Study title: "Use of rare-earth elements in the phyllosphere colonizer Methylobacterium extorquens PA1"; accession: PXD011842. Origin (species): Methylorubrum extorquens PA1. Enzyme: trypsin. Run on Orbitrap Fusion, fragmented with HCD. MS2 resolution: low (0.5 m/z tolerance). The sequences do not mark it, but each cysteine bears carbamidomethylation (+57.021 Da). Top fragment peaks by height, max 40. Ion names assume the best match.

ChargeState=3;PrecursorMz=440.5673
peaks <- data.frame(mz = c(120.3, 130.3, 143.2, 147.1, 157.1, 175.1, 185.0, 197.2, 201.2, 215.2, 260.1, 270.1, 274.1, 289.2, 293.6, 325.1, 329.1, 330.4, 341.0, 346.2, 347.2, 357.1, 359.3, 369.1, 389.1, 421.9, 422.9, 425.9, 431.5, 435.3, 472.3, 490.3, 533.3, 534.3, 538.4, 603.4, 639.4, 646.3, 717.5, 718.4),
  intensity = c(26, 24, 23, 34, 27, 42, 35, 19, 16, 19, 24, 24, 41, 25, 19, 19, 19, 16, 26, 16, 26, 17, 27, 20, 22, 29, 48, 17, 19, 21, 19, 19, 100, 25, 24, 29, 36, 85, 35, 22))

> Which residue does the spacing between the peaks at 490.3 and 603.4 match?
The gap is 113.1, which matches leucine or isoleucine (L/I), residue mass 113.1.

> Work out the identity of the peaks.
y1 at 147.1; y2 at 260.1; y3 at 347.2; y5 at 533.3; y6 at 646.3; y7 at 717.5; y7(2+) at 359.3; b3 at 274.1; b4 at 389.1; b5 at 490.3; b6 at 603.4; b2-H2O at 185.0; a2 at 175.1; y5 M+1 at 534.3

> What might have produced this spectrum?
MAADTLALADSLK (99%)

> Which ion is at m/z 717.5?
Assignment for m/z 717.5: y7, i.e. the last 7 residues (ALADSLK), charge 1+.